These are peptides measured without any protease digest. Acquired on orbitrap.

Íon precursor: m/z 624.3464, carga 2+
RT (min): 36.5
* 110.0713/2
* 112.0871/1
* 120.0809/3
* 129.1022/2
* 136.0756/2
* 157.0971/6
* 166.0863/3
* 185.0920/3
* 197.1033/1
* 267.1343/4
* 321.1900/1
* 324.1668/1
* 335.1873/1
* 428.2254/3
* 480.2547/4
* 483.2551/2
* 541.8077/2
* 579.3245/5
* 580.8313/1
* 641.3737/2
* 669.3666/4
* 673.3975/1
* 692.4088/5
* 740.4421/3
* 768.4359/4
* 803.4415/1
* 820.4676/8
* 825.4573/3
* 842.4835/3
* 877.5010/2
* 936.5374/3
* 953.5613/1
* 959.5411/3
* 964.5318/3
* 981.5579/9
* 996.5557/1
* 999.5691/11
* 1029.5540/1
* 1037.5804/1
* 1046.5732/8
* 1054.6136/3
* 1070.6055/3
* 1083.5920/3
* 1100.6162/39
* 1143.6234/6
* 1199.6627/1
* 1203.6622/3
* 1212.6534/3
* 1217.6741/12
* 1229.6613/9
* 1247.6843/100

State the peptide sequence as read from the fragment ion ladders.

The precursor's neutral mass is 1246.678 Da, given m/z 624.3464 and charge 2+.

Series: y; read from: C-terminus; start: water plus a proton (19.018):
y1 166.0863: +147.0685 = F
y2 267.1343: +101.0480 = T
y4 480.2547: +213.1204 = a gap consistent with G + R, or N + V
y5 579.3245: +99.0698 = V
y6 692.4088: +113.0843 = L/I
y7 820.4676: +128.0588 = Q
Last y ion to whole peptide (MH+): 427.22 = a gap of unknown composition

In the b series, reading runs from the N-terminus and begins at a proton (1.007):
b2 185.0920: +184.0847 = a gap consistent with P + S
b4 428.2254: +243.1334 = a gap consistent with D + K, or R + S
b6 669.3666: +241.1412 = a gap consistent with L/I + Q
b7 768.4359: +99.0693 = V
b8 825.4573: +57.0214 = G
b9 981.5579: +156.1006 = R
Gap from the last b ion to MH+ - H2O: 248.12 = a gap consistent with F + T

So far the sequence reads [184.0847][243.1334]QLVGRTF, with masses in place of the unread parts. L = Leu or Ile.

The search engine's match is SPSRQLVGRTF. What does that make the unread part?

- SP: calculated 184.085, observed 184.0847
- SR: calculated 243.133, observed 243.1334
Calculated mass 1246.678 Da; observed 1246.678 Da.

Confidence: 99%
Ion assignments:
166.09 → y1
267.13 → y2
480.25 → y4
579.32 → y5
692.41 → y6
820.47 → y7
580.83 → y10 2+
185.09 → b2
428.23 → b4
669.37 → b6
335.19 → b6 2+
768.44 → b7
825.46 → b8
981.56 → b9
541.81 → b10 2+
803.44 → y7-NH3
959.54 → y8-NH3
1046.57 → y9-NH3
1143.62 → y10-NH3
964.53 → b9-NH3
157.10 → a2
641.37 → a6
740.44 → a7
953.56 → a9
1247.68 → precursor
112.09 → imm R-NH3
120.08 → imm F